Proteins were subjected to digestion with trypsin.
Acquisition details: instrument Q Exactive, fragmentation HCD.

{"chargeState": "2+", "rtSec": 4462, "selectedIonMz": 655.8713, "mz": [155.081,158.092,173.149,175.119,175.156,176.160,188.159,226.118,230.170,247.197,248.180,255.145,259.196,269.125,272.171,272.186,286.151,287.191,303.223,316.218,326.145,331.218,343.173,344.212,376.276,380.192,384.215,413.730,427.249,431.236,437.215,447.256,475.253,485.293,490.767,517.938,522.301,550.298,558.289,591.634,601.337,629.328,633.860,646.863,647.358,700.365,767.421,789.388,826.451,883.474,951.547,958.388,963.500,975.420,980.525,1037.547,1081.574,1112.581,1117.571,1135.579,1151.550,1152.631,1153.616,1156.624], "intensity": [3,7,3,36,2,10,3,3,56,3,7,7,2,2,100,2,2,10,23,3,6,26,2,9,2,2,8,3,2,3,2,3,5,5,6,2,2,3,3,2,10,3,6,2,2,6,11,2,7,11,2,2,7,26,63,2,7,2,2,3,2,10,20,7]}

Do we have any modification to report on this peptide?
Yes, specifically a TMT 6/10/11-plex tag on the N-terminus.

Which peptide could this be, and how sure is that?
(tmt)-TPGPQGIAGQR (99%)

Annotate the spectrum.
* 158.092 = y(1)-NH3
* 175.119 = y(1)
* 230.170 = whole tag
* 286.151 = y(2)-NH3
* 303.223 = a(1)
* 331.218 = b(1)
* 343.173 = y(3)-NH3
* 380.192 = internal PGPQ
* 413.730 = y(8)^2
* 431.236 = y(4)
* 437.215 = internal PGPQG
* 485.293 = b(3)
* 490.767 = y(10)^2
* 550.298 = internal PGPQGI
* 601.337 = y(6)
* 646.863 = p-H2O^2
* 647.358 = p-NH3^2
* 767.421 = b(6)
* 826.451 = y(8)
* 883.474 = y(9)
* 951.547 = b(8)
* 963.500 = y(10)-NH3
* 980.525 = y(10)

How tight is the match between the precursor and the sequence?
The deviation from the calculated m/z of 655.8725 is -1.9 ppm.

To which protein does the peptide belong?
Collagen alpha-1(I) chain (COL1A1, P02452), residues 948 to 958.